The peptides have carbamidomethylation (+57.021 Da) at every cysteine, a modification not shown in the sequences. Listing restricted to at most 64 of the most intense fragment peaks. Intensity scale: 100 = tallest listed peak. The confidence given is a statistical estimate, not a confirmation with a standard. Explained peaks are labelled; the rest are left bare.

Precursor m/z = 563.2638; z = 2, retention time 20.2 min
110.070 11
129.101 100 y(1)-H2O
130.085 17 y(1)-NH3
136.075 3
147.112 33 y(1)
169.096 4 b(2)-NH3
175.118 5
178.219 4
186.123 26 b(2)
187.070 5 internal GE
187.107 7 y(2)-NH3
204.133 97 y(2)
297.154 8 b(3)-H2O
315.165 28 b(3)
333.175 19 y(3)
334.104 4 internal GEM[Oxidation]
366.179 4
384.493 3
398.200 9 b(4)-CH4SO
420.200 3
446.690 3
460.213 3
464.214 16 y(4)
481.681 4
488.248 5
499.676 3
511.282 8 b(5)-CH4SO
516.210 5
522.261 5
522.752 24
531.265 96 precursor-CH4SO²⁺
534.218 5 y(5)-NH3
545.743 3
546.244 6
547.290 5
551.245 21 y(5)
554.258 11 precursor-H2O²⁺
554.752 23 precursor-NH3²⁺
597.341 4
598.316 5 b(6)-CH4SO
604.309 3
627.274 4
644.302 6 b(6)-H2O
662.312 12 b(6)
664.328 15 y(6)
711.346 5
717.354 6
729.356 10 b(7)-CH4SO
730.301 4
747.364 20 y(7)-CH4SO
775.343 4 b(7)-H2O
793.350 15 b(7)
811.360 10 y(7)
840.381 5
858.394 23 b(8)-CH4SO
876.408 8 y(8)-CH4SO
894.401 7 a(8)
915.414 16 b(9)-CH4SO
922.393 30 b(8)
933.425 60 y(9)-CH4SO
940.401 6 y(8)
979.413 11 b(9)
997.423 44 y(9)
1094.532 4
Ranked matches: {"KGEM[Oxidation]LSMEGK": "secure"}
Calculated monoisotopic mass: 1124.5206 Da; Precursor error: -6.7 ppm; Cleavages seen: 9 of 9; Protein match: Large ribosomal subunit assembly factor BipA (bipA, A5FA32); Location: 421-430; Species: Flavobacterium johnsoniae; Precursor neutral mass: 1124.513 Da; Stretches of unproven order: none

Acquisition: Species of origin: Flavobacterium johnsoniae UW101. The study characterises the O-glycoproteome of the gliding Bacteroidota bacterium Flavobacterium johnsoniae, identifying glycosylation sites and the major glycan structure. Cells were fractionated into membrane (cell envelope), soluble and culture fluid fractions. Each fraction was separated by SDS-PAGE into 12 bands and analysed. Experimental condition: strain: UW101; material: soluble fraction; extract: SDS-PAGE gel bands, trypsin digest. Cleavage enzyme: trypsin. The mass spectrometer was Orbitrap Fusion Lumos.